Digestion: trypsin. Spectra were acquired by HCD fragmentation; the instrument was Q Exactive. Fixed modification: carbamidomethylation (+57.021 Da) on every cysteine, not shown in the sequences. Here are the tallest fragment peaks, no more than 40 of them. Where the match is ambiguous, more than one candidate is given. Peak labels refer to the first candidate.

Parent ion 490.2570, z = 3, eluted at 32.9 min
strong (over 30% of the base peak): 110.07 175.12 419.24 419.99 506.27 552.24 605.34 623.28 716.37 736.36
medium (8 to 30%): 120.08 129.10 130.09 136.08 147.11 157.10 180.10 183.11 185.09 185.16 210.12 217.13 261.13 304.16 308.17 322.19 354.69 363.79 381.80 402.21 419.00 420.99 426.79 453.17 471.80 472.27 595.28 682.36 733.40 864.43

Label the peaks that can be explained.
Imm-H = 110.07, Imm-F = 120.08, int SP-CO = 157.10, y1 = 175.12, int SP = 185.09, y3++ = 210.12, b3 = 308.17, y2 = 322.19, y3-NH3 = 402.21, y3 = 419.24, int HEDA = 453.17, y4 = 506.27, b5 = 552.24, a6 = 595.28, y5 = 605.34, b6 = 623.28, y6-NH3 = 716.37, y6 = 733.40, b7 = 736.36

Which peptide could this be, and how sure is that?
AVHEDALQVSPFR (confidence 0.99)

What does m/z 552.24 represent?
The ion b5 accounts for m/z 552.24: the first 5 residues (AVHED), charge 1+.

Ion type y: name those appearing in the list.
y1, y2, y3, y4, y5 and y6.

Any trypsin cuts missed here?
None were missed.